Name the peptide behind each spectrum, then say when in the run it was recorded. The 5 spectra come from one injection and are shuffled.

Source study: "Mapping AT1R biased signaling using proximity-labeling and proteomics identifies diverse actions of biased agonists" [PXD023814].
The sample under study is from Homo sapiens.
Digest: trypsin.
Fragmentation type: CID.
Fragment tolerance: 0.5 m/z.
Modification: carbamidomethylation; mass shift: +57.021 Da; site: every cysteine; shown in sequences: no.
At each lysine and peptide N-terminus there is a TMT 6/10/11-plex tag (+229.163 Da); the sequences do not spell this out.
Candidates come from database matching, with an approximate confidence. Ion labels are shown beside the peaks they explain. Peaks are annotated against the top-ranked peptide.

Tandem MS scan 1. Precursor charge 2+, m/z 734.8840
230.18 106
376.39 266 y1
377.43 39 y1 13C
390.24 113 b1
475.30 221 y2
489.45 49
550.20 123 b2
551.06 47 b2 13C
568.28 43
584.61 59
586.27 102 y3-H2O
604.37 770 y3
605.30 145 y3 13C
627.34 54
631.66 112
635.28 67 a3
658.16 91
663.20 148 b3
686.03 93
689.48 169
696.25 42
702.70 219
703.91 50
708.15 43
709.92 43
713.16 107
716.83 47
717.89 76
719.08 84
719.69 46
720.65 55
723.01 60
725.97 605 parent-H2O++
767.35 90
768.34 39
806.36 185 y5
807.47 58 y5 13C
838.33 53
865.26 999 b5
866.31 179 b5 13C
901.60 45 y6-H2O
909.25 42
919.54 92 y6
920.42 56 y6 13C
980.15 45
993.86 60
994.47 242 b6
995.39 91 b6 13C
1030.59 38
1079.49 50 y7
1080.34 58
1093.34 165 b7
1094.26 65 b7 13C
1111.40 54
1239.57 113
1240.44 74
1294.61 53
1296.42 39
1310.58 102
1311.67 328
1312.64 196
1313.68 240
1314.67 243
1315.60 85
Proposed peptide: CCLSDEVK (confidence 0.99)
RT (min): 18.4

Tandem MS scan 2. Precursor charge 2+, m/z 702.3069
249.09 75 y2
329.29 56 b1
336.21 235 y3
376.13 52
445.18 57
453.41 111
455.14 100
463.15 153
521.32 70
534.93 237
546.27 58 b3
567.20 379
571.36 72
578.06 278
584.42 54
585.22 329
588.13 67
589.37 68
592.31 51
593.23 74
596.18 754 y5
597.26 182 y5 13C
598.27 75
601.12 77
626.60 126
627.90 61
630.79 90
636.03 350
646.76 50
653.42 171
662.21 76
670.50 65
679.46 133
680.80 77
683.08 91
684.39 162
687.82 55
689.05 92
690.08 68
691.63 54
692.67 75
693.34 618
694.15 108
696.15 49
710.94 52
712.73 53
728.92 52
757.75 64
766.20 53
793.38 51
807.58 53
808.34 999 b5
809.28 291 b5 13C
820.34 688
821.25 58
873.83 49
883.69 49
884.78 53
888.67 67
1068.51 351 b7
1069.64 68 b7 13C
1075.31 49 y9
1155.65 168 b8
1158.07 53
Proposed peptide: VGCFDPYSDD (confidence 0.99)
RT (min): 37.0

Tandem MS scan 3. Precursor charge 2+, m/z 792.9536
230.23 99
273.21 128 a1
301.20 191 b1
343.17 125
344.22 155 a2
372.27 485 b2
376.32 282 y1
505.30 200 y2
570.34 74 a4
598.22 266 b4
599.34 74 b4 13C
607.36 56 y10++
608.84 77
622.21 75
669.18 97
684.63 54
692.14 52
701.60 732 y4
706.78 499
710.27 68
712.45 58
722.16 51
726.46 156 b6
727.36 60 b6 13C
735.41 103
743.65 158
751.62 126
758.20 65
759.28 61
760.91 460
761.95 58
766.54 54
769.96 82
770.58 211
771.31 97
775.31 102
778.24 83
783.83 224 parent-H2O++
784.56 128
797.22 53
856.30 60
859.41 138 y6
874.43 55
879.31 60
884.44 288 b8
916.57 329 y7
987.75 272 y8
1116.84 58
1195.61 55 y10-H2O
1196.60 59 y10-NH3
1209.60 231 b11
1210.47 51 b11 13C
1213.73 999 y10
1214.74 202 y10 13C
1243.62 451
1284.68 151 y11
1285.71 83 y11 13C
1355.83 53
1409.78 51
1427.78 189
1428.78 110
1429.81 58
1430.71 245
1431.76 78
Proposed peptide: AAPEAGASPVEK (confidence 0.99)
RT (min): 15.6

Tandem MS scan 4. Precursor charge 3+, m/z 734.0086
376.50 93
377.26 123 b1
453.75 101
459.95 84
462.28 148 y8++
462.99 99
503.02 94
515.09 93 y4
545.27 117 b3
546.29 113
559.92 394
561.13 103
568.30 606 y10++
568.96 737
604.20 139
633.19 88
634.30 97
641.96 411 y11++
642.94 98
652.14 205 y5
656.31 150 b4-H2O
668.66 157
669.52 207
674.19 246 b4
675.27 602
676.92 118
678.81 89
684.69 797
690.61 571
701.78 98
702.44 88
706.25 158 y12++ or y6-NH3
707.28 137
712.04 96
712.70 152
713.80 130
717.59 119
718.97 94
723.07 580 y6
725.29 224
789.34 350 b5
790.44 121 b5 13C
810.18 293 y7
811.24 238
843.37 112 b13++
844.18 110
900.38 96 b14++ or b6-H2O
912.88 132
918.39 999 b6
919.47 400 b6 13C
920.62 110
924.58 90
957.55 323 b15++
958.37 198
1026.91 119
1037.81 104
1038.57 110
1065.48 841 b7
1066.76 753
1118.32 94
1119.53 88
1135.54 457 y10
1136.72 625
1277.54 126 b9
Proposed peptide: FPAEDEFPDLSAHNNHM (confidence 0.99)
RT (min): 54.3

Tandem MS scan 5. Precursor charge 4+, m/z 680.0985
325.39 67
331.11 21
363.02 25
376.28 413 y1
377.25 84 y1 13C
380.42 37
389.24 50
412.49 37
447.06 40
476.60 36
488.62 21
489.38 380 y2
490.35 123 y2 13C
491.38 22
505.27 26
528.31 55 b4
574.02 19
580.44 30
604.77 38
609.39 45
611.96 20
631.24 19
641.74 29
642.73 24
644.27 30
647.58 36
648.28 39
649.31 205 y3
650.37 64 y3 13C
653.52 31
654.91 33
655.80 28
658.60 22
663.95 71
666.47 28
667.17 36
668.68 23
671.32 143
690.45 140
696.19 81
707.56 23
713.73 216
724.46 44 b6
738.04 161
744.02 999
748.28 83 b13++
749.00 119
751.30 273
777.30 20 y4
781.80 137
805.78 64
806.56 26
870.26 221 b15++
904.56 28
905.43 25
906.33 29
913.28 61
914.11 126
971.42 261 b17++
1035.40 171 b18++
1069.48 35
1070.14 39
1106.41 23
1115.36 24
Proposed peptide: AAGVPVVEGYHGEDQSDQCLK (confidence 0.99)
RT (min): 36.7